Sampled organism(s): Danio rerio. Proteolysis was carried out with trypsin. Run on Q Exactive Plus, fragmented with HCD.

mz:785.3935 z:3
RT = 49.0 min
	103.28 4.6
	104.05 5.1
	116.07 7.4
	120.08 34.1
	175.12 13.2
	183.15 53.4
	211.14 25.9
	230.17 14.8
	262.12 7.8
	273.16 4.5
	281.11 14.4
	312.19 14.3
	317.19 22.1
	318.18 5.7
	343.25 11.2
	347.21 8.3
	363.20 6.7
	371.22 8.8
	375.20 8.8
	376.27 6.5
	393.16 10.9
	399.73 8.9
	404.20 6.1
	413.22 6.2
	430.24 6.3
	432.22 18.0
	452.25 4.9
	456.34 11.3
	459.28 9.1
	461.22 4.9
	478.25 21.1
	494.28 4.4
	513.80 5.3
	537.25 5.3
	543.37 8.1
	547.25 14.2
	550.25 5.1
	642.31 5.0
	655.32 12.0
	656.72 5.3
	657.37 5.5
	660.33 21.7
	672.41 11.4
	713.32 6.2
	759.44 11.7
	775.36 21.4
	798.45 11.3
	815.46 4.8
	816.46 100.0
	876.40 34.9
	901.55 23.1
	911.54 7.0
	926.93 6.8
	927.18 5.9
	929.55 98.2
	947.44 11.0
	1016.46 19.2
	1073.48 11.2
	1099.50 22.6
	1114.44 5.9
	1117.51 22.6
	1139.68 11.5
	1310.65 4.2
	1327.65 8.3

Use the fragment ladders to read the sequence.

Precursor: m/z 785.3935; charge: 3+; neutral mass: 2353.159 Da.

y-ion series, C-terminus onward, starting at 19.018 (water plus a proton):
y1 175.12: +156.10 = R
y3 317.19: +142.07 = perhaps A + A
y4 432.22: +115.03 = D
y5 547.25: +115.03 = D
y6 660.33: +113.08 = L/I
y7 775.36: +115.03 = D
y8 876.40: +101.04 = T
y9 947.44: +71.04 = A
y10 1114.44: +167.00 = S(+79.97)
Final y -> MH+: 1239.73 = residues not identified by this step

We read the b series from the N-terminus, starting from a proton (1.007):
b1 343.25: +342.24 = L/I with the terminal +229.16
b2 456.34: +113.09 = L/I
b3 543.37: +87.03 = S
b4 672.41: +129.04 = E
b5 759.44: +87.03 = S
b6 816.46: +57.02 = G
b7 929.55: +113.09 = L/I
b9 1139.68: +210.13 = perhaps L/I + P (order unknown)

The complement of y 1114.44 lies 101.05 from b 1139.68: T

Putting the steps together: (tmt)-LLSESGL{210.13}TS(ph)ATDLDD{142.07}R. This is not a full sequence. L stands for leucine or isoleucine, which have the same mass.

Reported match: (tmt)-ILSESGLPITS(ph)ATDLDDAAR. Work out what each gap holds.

210.13 = PI (calculated 210.137)
142.07 = AA (calculated 142.074)
Total: 2353.162 Da calculated, 2353.159 Da from the precursor.

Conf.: 0.98
Explained peaks: 175.12 = y_1 | 183.15 = LP-CO internal | 211.14 = LP internal | 230.17 = intact tag | 312.19 = PIT internal | 317.19 = y_3 | 343.25 = b_1 | 432.22 = y_4 | 456.34 = b_2 | 543.37 = b_3 | 547.25 = y_5 | 642.31 = y_6-H2O | 660.33 = y_6 | 672.41 = b_4 | 713.32 = y_13^2+ | 759.44 = b_5 | 775.36 = y_7 | 798.45 = b_6-H2O | 816.46 = b_6 | 876.40 = y_8 | 901.55 = a_7 | 911.54 = b_7-H2O | 929.55 = b_7 | 947.44 = y_9 | 1016.46 = y_10-H3PO4 | 1114.44 = y_10 | 1117.51 = y_11-H3PO4 | 1139.68 = b_9 | 1327.65 = y_13-H3PO4